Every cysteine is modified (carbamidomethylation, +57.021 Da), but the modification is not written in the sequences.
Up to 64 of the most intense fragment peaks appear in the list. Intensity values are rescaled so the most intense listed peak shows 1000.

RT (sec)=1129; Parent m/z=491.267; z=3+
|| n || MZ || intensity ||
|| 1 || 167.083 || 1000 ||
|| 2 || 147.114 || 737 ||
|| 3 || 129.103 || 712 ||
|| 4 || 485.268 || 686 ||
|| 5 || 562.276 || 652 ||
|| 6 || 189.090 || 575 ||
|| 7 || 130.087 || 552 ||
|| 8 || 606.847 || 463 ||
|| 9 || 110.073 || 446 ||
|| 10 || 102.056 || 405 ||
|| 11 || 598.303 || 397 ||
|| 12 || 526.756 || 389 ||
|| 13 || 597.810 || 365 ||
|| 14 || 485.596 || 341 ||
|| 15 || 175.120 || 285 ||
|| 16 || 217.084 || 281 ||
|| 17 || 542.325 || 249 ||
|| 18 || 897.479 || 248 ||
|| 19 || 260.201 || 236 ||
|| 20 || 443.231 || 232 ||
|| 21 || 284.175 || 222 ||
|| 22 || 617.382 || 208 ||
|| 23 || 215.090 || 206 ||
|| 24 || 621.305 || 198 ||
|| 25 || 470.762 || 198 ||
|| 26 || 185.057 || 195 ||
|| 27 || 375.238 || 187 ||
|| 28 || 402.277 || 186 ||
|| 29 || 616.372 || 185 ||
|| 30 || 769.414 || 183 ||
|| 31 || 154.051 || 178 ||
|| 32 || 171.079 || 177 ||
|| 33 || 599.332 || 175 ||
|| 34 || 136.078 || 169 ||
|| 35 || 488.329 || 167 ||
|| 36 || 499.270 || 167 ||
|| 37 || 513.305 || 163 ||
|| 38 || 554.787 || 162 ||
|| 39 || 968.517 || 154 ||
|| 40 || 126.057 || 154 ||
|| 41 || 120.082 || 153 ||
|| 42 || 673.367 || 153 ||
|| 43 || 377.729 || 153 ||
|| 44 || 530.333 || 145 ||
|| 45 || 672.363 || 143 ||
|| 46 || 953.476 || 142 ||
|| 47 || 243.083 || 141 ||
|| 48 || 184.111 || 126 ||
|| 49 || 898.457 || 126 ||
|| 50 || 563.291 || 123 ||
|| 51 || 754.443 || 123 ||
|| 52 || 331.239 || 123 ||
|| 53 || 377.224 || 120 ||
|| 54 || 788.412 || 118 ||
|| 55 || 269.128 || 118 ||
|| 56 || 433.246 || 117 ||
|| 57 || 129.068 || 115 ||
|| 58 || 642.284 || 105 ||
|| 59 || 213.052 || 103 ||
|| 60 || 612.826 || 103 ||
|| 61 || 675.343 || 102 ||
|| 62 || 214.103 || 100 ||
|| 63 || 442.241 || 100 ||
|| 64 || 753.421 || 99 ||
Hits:
1. QMENRPSVQAALK	99%
Modified residues: none | Elemental formula: C61H106N20O20S | Monoisotopic mass: 1470.7613 Da | Intensity explained: 40% | Source protein: Chromatin target of PRMT1 protein (CHTOP, Q9Y3Y2) | Location: 58-70 | Species: Homo sapiens | Measured neutral mass: 1470.779 Da | Order not fixed by the main ion series: N4-V8
Peaks accounted for:
  102.056 imm. E
  129.103 y1-18
  130.087 y1-17
  147.114 y1
  243.083 b2-17
  260.201 y2
  331.239 y3
  402.277 y4
  485.268 p-18^3+
  485.596 p-17^3+
  513.305 y5-17
  526.756 b9-18^2+
  530.333 y5
  542.325 y10^2+
  562.276 b10-18^2+
  606.847 y11^2+
  672.363 y12^2+

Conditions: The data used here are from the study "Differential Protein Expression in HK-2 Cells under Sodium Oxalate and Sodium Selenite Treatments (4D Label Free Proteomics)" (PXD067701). The biological source of the sample is Homo sapiens. Sample conditions: strain: HK-2; material: cells. The sample was digested using trypsin. The instrument was Q Exactive, and the fragmentation method was HCD.